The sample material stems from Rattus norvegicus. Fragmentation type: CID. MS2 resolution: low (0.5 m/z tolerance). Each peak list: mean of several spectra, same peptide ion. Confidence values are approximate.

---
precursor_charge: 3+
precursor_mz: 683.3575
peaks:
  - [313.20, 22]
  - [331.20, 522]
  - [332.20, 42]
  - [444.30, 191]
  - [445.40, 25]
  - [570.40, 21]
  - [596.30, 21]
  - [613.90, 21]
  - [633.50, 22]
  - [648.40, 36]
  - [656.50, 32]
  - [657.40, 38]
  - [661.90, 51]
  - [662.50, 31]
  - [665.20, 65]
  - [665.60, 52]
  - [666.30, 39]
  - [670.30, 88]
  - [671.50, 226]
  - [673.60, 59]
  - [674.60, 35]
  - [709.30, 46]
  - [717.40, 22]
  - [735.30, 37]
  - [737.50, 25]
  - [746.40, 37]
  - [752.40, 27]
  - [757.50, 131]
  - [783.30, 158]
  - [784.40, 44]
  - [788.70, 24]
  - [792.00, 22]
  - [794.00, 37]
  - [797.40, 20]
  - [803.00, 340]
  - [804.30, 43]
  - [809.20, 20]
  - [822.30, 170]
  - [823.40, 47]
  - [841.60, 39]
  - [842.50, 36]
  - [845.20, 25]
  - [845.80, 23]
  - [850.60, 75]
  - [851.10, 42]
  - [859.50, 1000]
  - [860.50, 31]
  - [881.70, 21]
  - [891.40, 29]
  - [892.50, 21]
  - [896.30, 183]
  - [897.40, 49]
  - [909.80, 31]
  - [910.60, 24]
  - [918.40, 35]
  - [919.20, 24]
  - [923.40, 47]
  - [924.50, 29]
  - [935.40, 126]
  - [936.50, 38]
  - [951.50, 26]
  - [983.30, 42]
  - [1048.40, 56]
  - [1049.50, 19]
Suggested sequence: IVDDQVILSSSSSC[Carbamidomethyl]LLPSK (confidence 99%)
Chemical formula: C87H150N22O32S; Explained intensity: 55%; Backbone bonds with an ion: 9 of 18
Matched peaks: 331.20 [y3], 444.30 [y4], 717.40 [y6], 804.30 [y7], 891.40 [y8], 918.40 [y17^2], 670.30 [b6], 783.30 [b7], 896.30 [b8], 803.00 [b15^2], 859.50 [b16^2], 445.40 [y4 13C], 784.40 [b7 13C], 897.40 [b8 13C]